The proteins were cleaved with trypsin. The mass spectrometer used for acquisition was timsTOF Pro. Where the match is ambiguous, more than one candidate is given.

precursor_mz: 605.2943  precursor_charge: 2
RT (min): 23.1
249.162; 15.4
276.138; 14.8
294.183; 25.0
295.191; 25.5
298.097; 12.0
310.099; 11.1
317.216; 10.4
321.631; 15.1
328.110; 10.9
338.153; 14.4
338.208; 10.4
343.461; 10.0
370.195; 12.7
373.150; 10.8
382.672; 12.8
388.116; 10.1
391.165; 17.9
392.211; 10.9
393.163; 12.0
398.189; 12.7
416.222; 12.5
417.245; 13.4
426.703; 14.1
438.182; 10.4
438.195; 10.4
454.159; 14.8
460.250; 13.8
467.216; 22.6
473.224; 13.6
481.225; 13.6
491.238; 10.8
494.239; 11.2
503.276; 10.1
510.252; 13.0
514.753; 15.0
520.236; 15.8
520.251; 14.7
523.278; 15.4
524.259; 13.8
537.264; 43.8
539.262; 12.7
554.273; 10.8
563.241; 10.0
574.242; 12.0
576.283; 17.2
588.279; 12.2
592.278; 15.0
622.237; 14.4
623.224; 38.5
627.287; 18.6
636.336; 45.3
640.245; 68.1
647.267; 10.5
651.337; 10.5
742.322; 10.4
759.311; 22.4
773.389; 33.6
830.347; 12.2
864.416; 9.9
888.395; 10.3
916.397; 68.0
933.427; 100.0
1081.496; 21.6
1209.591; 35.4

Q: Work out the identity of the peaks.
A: [(249.162, "a2"), (294.183, "y2"), (467.216, "y7(2+)"), (510.252, "internal IC[+57.0215]HV"), (514.753, "y8-18(2+)"), (520.236, "y4-17"), (537.264, "y4"), (574.242, "b4"), (636.336, "y5"), (773.389, "y6"), (916.397, "b7"), (933.427, "y7")]

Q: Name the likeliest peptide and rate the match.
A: YIC[+57.0215]HVQDFK (confident)

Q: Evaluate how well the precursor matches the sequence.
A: Using the theoretical m/z of 605.2897, one obtains an error of +7.6 ppm.

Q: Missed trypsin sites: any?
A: None were missed.

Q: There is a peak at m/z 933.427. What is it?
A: Ion: y7. m/z: 933.427. Corresponds to the last 7 residues (CHVQDFK), charge 1+.

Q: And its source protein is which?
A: Galectin 3 binding protein, tandem duplicate 2 (LOC116059695, A0A8C9YY60, Sander lucioperca), residues 568 to 576.